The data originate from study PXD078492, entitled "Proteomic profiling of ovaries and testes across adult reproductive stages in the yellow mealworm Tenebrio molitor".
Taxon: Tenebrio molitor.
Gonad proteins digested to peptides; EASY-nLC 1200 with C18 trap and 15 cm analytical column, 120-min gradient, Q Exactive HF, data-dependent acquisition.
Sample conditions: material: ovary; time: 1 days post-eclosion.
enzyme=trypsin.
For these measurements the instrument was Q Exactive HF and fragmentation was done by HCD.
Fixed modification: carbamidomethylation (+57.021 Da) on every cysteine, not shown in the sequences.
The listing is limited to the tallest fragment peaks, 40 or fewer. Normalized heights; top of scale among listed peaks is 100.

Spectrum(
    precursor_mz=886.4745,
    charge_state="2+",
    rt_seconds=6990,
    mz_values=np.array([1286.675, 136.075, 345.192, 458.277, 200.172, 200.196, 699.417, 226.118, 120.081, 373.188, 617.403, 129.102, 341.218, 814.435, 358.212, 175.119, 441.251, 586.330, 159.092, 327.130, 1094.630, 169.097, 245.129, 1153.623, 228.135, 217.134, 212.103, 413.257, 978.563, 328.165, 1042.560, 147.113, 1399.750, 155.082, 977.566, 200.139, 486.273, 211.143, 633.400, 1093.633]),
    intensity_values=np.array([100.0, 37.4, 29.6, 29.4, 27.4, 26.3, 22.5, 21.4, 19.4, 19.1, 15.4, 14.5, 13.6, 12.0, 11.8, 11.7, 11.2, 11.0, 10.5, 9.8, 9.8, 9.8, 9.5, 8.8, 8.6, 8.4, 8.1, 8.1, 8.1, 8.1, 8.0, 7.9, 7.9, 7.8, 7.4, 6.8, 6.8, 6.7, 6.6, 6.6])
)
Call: GPAFIPFIDDLPSLNR (confidence 99%)
Modified residues: none
Calculated mass: 1770.9305 Da
Share of listed intensity explained: 60%
Backbone bonds with an ion: 9 of 15
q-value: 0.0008
Species: Tenebrio molitor
Measured neutral mass: 1770.934 Da
Residues the ladder does not order: G1-P2, P6-F7, I8-D9, P12-N15
Ions assigned: Imm-F = 120.08 | b2 = 155.08 | internal PA = 169.10 | y1 = 175.12 | internal LN-CO = 200.14 | internal IP = 211.14 | internal PF-CO = 217.13 | b3 = 226.12 | internal LN = 228.14 | internal PF = 245.13 | a4 = 345.19 | internal FIP = 358.21 | b4 = 373.19 | a5 = 458.28 | b5 = 486.27 | y5 = 586.33 | y6 = 699.42 | y7 = 814.44 | y9 = 1042.56 | y11 = 1286.68 | y12 = 1399.75